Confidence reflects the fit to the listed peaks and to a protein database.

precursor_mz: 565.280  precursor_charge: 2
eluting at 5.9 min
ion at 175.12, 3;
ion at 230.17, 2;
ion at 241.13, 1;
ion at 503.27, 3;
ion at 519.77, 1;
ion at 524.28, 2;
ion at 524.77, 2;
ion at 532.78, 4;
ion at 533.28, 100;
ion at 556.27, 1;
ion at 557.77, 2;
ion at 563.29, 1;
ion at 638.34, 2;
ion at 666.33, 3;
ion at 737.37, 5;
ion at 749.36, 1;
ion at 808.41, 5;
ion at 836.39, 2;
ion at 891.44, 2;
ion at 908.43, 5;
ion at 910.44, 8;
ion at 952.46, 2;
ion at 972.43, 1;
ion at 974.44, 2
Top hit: (tmt)-SGEYAAM(ox)R [90%]
PTMs: a TMT 6/10/11-plex tag on the N-terminus and oxidation on M7
Elemental formula: C44[13C]4H77N12[15N]O16S
Calculated monoisotopic mass: 1128.5436 Da
Share of listed intensity explained: 80%
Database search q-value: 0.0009
Organism: Chlamydomonas reinhardtii
Stretches of unproven order: S1-E3
Fragment ions: 175.12 (y1) | 503.27 (b3) | 666.33 (b4) | 737.37 (b5) | 808.41 (b6) | 563.29 (y5-CH4SO) | 749.36 (y7-CH4SO) | 891.44 (b7-CH4SO) | 638.34 (a4) | 533.28 (p-CH4SO^2) | 556.27 (p-H2O^2) | 230.17 (cleaved tag)

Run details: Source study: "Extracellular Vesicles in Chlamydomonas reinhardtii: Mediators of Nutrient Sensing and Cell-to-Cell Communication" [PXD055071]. Sample from Chlamydomonas reinhardtii. Recorded for this sample: material: extracellular vesicles from culture medium. Proteolytic enzyme: trypsin. The instrument in this experiment was Orbitrap Fusion; ions were fragmented by HCD.